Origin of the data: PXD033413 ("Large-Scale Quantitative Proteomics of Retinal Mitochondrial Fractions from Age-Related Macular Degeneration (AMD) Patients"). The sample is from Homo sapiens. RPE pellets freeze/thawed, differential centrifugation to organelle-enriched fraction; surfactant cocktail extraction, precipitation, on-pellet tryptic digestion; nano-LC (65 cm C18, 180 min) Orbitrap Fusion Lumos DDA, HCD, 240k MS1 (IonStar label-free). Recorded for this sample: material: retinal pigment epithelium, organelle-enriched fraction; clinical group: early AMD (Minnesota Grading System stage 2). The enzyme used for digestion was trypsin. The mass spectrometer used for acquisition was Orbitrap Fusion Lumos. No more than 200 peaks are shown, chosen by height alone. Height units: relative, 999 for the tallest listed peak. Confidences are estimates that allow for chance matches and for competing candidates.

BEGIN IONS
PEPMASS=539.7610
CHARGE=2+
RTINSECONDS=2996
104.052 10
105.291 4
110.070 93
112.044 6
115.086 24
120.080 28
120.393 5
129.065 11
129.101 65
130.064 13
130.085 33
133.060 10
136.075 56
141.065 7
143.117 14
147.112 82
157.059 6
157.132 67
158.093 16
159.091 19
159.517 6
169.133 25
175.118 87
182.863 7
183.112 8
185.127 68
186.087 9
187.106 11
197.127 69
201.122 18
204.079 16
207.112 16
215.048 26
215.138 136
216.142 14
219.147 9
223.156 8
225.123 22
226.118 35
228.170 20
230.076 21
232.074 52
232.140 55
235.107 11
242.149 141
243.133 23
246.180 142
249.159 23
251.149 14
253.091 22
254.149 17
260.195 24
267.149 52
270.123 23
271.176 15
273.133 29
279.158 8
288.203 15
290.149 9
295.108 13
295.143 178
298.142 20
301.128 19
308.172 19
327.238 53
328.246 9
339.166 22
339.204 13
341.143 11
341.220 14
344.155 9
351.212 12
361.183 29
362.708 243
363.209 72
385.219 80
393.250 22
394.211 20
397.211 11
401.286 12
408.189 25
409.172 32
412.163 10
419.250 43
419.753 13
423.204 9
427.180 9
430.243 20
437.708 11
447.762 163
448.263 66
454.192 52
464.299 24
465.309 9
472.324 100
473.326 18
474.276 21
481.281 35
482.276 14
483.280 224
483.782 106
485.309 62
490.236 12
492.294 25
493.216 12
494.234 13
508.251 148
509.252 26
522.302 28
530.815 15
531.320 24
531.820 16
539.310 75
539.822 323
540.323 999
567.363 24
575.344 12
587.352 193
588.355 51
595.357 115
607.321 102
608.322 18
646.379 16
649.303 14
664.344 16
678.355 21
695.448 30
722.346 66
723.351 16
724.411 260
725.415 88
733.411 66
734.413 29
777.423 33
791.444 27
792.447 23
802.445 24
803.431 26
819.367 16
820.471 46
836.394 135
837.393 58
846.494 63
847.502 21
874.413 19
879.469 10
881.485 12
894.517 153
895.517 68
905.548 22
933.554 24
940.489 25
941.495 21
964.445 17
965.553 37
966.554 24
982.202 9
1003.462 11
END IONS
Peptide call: EINDVFEGR 99%
Theoretical neutral mass: 1077.5091 Da; Precursor mass error: -1.5 ppm; Explained intensity: 14%; Bond coverage: 7 of 8; Species: Homo sapiens; Observed mass: 1077.507 Da; Order not shown by the fragments: E1-I2
Annotated peaks: 120.080 (imm(F)) | 158.093 (y1-NH3) | 175.118 (y1) | 215.138 (a2) | 216.142 (a2 isotope) | 225.123 (b2-H2O) | 232.140 (y2) | 243.133 (b2) | 339.166 (b3-H2O) | 344.155 (y3-NH3) | 361.183 (y3) | 454.192 (b4-H2O) | 490.236 (y4-H2O) | 508.251 (y4) | 509.252 (y4 isotope) | 607.321 (y5) | 608.322 (y5 isotope) | 722.346 (y6) | 723.351 (y6 isotope) | 819.367 (y7-NH3) | 836.394 (y7) | 837.393 (y7 isotope)
Probably co-isolated: LAGLHDAILR/2 at m/z 539.82, with 185.127 (b2) | 242.149 (b3) | 288.203 (y2) | 401.286 (y3) | 472.324 (y4) | 492.294 (b5) | 587.352 (y5) | 678.355 (b7) | 724.411 (y6) | 791.444 (b8) | 894.517 (y8) | 965.553 (y9)